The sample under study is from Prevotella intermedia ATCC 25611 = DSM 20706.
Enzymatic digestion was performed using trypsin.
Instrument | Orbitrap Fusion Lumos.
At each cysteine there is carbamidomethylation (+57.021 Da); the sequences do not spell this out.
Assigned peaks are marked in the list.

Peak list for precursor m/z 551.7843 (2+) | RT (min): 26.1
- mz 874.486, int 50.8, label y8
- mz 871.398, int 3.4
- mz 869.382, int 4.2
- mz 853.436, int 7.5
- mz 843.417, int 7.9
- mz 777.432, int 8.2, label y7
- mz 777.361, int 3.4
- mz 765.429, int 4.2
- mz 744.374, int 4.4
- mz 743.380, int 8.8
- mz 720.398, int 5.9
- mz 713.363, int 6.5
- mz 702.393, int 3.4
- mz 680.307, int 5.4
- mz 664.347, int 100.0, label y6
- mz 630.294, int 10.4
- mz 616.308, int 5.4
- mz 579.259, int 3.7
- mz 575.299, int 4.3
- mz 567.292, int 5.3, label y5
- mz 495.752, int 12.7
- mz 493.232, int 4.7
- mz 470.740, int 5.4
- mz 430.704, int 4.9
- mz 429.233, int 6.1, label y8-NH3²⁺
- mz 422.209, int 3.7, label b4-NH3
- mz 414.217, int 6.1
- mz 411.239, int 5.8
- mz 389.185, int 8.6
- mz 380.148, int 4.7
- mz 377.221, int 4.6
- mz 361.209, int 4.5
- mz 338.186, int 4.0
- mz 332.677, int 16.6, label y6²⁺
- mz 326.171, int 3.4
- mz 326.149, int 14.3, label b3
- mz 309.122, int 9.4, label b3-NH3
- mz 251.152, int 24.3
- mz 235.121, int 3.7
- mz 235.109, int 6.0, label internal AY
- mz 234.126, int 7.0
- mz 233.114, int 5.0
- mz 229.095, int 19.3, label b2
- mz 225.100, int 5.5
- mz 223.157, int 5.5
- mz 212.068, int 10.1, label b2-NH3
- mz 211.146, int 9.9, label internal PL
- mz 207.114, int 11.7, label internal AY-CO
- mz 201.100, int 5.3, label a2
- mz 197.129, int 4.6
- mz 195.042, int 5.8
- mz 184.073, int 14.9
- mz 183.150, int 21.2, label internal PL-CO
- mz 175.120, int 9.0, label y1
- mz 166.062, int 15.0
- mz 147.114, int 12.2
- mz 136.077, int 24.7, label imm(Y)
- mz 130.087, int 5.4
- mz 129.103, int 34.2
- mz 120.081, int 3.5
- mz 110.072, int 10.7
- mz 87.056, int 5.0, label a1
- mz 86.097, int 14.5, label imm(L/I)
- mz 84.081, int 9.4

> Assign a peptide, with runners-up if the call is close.
NNPLPAAYSR
Confidence: 98%

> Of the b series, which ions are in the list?
b2 and b3.

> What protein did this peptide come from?
Peptidase M13 (CTM53_01135, A0AAJ3RQY7), residues 54 to 63 (not unique: other genes encoding it, 13).

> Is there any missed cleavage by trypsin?
Zero.

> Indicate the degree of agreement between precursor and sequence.
The theoretical value, m/z 551.7856, yields a relative error of -2.4 ppm.